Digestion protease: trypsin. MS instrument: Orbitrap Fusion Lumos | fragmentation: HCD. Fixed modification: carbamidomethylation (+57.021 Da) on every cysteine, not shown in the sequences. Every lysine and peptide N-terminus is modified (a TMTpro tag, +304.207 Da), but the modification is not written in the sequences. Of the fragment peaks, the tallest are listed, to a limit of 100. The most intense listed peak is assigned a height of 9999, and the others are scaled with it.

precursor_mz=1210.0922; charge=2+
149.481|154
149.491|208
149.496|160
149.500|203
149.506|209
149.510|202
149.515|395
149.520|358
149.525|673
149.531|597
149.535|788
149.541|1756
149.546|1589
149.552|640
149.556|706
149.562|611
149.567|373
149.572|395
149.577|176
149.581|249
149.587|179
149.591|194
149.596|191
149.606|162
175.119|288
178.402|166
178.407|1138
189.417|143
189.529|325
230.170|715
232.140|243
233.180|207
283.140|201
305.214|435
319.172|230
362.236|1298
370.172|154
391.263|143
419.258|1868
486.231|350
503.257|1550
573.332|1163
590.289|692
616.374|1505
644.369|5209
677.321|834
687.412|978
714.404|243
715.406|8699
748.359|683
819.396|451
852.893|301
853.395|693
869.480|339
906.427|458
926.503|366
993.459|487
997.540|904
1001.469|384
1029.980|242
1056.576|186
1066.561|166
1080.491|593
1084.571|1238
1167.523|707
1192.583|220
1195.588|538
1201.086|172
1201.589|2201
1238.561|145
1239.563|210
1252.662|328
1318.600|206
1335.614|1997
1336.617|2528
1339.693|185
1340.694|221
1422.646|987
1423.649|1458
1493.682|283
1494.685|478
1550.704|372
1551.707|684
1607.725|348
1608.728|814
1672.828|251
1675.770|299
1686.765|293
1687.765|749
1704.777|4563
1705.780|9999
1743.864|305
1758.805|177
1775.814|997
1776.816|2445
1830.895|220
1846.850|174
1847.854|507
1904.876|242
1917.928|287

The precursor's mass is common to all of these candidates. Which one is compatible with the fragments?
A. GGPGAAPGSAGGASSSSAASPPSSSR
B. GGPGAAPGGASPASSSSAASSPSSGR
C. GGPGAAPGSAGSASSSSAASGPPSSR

GGPGAAPGGASPASSSSAASSPSSGR (B). Matches (b and y ions) = 15 for A, 33 for B and 15 for C.

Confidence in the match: confident, 99%
Peak annotations: 175.119 -> y1+, 232.140 -> y2+, 319.172 -> y3+, 503.257 -> y5+, 590.289 -> y6+, 677.321 -> y7+, 748.359 -> y8+, 819.396 -> y9+, 906.427 -> y10+, 993.459 -> y11+, 1080.491 -> y12+, 1167.523 -> y13+, 1238.561 -> y14+, 1335.614 -> y15+, 1422.646 -> y16+, 1493.682 -> y17+, 1550.704 -> y18+, 1607.725 -> y19+, 1704.777 -> y20+, 852.893 -> y20++, 1775.814 -> y21+, 1846.850 -> y22+, 362.236 -> b1+, 419.258 -> b2+, 573.332 -> b4+, 644.369 -> b5+, 715.406 -> b6+, 869.480 -> b8+, 926.503 -> b9+, 997.540 -> b10+, 1084.571 -> b11+, 1252.662 -> b13+, 1339.693 -> b14+, 486.231 -> y5-NH3+, 1686.765 -> y20-H2O+, 1687.765 -> y20-NH3+, 1066.561 -> b11-H2O+, 391.263 -> a2+, 616.374 -> a5+, 687.412 -> a6+, 1056.576 -> a11+, 1201.086 -> precursor-H2O++, 1201.589 -> precursor-NH3++, 283.140 -> internal-GPGA, 370.172 -> internal-PGGAS, 305.214 -> tag ion, 1239.563 -> y14+ isotope, 1336.617 -> y15+ isotope, 1340.694 -> b14+ isotope, 1423.649 -> y16+ isotope, 1494.685 -> y17+ isotope, 1551.707 -> y18+ isotope